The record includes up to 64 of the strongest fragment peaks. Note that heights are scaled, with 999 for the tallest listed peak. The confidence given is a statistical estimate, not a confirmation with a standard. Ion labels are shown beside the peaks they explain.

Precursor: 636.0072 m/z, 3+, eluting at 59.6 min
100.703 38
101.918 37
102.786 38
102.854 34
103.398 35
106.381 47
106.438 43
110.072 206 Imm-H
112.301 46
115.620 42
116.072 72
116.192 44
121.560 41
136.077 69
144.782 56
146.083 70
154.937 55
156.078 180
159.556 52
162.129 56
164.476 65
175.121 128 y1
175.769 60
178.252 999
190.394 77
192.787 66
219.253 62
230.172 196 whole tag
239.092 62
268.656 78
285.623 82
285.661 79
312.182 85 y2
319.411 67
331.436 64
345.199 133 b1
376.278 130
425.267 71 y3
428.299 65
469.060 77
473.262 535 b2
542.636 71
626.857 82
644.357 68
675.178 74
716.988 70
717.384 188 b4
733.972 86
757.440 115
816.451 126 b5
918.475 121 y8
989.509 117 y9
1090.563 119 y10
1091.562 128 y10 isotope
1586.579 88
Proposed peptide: (tmt)-DQPFVTAGANNHLHR (confidence 0.99)
Monoisotopic mass: 1904.9808 Da
Cleavages seen: 9 of 14
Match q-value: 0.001
Protein: Transcriptional regulator, LysR family (Dhaf_1778, B8FQ10)
Observed mass: 1905.000 Da

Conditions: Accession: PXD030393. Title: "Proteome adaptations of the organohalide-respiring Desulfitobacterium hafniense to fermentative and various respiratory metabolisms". The sample was prepared from Desulfitobacterium hafniense DCB-2. Sample details: strain: DCB-2; material: cells; extract: OFF-Gel peptide fraction; fraction: 10. The digest was prepared with trypsin. Spectra were recorded on Orbitrap Fusion Lumos using HCD fragmentation.